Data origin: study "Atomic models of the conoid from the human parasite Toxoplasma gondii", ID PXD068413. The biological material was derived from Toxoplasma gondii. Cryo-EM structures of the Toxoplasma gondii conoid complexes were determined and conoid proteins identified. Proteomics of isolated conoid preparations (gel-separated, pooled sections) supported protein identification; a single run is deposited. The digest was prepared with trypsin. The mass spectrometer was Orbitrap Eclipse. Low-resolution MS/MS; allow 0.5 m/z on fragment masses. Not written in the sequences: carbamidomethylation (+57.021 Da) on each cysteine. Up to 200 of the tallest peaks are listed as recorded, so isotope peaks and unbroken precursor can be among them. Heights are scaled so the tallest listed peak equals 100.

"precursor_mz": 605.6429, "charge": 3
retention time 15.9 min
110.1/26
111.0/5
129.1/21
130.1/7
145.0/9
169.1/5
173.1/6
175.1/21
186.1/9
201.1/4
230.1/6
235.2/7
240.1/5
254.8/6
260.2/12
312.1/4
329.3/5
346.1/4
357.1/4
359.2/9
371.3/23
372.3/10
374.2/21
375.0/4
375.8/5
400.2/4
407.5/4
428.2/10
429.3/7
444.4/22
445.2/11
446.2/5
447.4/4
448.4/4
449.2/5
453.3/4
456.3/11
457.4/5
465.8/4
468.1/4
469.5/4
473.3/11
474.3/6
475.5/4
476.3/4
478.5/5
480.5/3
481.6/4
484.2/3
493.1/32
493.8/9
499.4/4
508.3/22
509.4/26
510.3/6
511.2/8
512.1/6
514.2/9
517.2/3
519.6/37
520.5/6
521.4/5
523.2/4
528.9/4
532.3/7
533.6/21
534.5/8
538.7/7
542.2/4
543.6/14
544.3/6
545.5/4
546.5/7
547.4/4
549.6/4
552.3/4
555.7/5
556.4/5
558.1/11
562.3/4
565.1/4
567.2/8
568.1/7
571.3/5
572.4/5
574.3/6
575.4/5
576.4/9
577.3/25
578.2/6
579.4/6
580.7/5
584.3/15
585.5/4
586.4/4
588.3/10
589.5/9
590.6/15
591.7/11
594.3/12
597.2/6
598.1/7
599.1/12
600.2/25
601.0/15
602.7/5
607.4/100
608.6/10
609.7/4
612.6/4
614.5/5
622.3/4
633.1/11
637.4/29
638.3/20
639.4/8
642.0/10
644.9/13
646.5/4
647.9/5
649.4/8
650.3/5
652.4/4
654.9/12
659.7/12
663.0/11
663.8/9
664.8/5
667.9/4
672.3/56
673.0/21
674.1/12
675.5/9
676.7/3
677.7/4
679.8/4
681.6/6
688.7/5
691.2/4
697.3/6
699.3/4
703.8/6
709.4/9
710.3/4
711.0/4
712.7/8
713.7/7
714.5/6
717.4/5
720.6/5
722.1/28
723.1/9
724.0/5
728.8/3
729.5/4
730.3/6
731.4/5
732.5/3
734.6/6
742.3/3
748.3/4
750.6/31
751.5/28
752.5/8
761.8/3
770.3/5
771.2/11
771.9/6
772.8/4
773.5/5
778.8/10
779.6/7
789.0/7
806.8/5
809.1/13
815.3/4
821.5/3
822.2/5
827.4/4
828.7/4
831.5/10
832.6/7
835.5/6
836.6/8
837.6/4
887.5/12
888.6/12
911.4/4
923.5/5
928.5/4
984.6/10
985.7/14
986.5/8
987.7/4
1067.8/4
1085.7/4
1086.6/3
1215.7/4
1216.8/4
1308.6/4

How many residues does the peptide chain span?
The peptide is 16 residues long.

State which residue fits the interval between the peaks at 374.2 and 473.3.
The gap is 99.1, which matches valine (V), residue mass 99.1.

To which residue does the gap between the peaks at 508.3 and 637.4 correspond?
Between the peaks lies a gap of 129.1, matching glutamate (E), for which the residue mass is 129.0.

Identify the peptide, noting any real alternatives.
SGDNVKETPHLEHPVR (confidence 0.99)

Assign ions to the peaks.
110.1 (H immonium) | 145.0 (b(2)) | 175.1 (y(1)) | 260.2 (b(3)) | 371.3 (y(3)) | 374.2 (b(4)) | 375.0 (b(4) isotope) | 444.4 (y(7)^2) | 473.3 (b(5)) | 493.1 (y(8)^2) | 508.3 (y(4)) | 519.6 (y(13)^3) | 533.6 (b(10)^2) | 543.6 (y(9)^2) | 584.3 (b(6)-NH3) | 585.5 (b(6)-NH3 isotope) | 637.4 (y(5)) | 672.3 (y(11)^2) | 750.6 (y(6)) | 887.5 (y(7)) | 911.4 (b(9)-NH3) | 928.5 (b(9)) | 984.6 (y(8)) | 1085.7 (y(9)) | 1086.6 (y(9) isotope)

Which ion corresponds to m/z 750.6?
The peak at m/z 750.6 is the ion y(6), which here means the last 6 residues (LEHPVR), charge 1+.